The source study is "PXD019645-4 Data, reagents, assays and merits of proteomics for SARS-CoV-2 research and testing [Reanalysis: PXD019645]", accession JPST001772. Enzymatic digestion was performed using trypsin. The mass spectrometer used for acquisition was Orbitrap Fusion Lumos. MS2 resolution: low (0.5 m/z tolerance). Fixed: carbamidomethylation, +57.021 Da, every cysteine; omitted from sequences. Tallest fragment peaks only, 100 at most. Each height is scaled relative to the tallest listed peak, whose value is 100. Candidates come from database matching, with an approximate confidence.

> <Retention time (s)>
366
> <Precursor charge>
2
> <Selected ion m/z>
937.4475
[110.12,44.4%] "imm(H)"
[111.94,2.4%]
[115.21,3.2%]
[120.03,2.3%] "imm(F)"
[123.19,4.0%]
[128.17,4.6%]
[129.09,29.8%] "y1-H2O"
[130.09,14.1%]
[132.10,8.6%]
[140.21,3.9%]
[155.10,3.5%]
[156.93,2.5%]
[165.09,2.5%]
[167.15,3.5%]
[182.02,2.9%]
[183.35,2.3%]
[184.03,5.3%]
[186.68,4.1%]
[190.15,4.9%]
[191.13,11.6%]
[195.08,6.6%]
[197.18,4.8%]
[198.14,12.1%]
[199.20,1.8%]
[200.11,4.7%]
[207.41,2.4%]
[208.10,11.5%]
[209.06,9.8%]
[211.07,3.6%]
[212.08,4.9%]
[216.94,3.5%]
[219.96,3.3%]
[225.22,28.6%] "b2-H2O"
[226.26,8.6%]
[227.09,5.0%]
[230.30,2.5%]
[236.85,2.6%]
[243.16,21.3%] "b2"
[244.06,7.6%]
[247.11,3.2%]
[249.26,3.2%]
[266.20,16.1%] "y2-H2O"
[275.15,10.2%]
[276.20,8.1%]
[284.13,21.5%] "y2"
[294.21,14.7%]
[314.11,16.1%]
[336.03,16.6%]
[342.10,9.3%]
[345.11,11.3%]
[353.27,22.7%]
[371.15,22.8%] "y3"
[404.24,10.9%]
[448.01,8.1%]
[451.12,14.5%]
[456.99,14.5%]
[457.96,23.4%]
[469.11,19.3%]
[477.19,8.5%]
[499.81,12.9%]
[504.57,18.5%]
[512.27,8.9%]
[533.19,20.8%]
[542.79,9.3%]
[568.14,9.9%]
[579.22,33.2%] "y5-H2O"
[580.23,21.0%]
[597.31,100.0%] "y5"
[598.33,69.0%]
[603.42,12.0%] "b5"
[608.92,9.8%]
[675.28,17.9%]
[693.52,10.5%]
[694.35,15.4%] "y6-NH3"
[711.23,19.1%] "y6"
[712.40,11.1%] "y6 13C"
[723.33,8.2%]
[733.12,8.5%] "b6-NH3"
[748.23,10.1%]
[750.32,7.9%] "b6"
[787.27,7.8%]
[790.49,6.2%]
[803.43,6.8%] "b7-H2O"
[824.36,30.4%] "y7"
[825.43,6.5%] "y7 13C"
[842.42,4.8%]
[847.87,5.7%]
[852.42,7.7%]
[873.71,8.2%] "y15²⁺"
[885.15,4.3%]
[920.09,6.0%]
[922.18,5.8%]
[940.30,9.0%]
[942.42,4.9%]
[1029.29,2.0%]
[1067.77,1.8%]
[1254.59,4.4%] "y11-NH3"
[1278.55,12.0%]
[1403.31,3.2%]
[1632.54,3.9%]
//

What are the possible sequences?
KNCTVFANDLNPESHK, confident, 99%